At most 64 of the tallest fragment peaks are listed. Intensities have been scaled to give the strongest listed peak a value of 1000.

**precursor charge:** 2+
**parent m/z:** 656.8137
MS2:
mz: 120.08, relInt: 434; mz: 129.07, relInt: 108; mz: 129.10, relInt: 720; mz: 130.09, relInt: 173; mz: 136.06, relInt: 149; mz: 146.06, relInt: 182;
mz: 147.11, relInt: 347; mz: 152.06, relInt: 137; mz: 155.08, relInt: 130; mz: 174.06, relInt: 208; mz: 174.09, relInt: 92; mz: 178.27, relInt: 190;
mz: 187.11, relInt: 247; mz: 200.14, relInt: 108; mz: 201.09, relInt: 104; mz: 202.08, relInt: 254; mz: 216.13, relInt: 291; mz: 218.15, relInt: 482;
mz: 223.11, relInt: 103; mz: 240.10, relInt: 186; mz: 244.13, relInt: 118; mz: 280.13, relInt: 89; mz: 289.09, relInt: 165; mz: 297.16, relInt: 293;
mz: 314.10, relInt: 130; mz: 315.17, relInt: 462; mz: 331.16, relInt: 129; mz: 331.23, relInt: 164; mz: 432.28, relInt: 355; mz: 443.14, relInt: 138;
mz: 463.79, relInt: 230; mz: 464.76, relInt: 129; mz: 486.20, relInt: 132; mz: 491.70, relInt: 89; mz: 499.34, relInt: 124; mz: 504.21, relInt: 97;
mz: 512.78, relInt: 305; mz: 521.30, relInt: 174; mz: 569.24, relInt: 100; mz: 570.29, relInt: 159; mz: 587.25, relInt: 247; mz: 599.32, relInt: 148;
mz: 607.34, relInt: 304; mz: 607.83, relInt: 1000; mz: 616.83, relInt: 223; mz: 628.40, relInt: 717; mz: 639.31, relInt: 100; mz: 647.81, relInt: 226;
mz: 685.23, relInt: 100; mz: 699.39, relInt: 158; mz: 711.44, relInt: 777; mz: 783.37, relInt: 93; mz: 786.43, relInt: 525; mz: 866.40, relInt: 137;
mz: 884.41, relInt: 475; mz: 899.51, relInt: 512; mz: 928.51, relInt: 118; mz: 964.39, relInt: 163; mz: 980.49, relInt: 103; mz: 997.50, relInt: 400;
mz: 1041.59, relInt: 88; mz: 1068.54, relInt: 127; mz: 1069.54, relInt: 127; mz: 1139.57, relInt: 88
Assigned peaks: 147.11 -> y(1)+ +K | 218.15 -> y(2)+ +A | 331.23 -> y(3)+ +L | 432.28 -> y(4)+ +T | 628.40 -> y(6)+ +PV | 512.78 -> y(9)++ +SKT(+79.97) | 1139.57 -> y(10)+ +D | 570.29 -> y(10)++ | 174.06 -> b(1)+ +(+42.01)-M | 289.09 -> b(2)+ +D | 504.21 -> b(4)+ +SK | 685.23 -> b(5)+ +T(+79.97) | 491.70 -> b(8)++ +PVT | 129.10 -> y(1)-H2O+ | 130.09 -> y(1)-NH3+ | 200.14 -> y(2)-H2O+ | 711.44 -> y(7)-H3PO4+ | 463.79 -> y(9)-H3PO4++ | 1041.59 -> y(10)-H3PO4+ | 521.30 -> y(10)-H3PO4++ | 486.20 -> b(4)-H2O+ | 587.25 -> b(5)-H3PO4+ | 783.37 -> b(7)-H3PO4+ | 884.41 -> b(8)-H3PO4+ | 964.39 -> b(8)-H2O+ | 997.50 -> b(9)-H3PO4+ | 1068.54 -> b(10)-H3PO4+ | 146.06 -> a(1)+ | 607.83 -> parent-H3PO4++ | 647.81 -> parent-H2O++ | 216.13 -> SK internal | 331.16 -> DSK internal | 1069.54 -> b(10)-H3PO4+ M+1
Proposed sequence: (+42.01)-MDSKT(+79.97)PVTLAK (very strong, 98%)
Mods: acetylation on the N-terminus and phosphorylation on T5
Monoisotopic mass: 1311.6146 Da
Intensity explained: 60%
Backbone bonds with an ion: 8 of 10
Observed mass: 1311.613 Da
Order taken from the database: S3-K4, P6-V7

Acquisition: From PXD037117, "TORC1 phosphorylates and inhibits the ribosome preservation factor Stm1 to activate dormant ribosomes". Organisms in this study: Saccharomyces cerevisiae and Homo sapiens. Sample conditions: extract: phosphopeptides (Fe(III)-IMAC enrichment). The mass spectrometer was Orbitrap Fusion Lumos.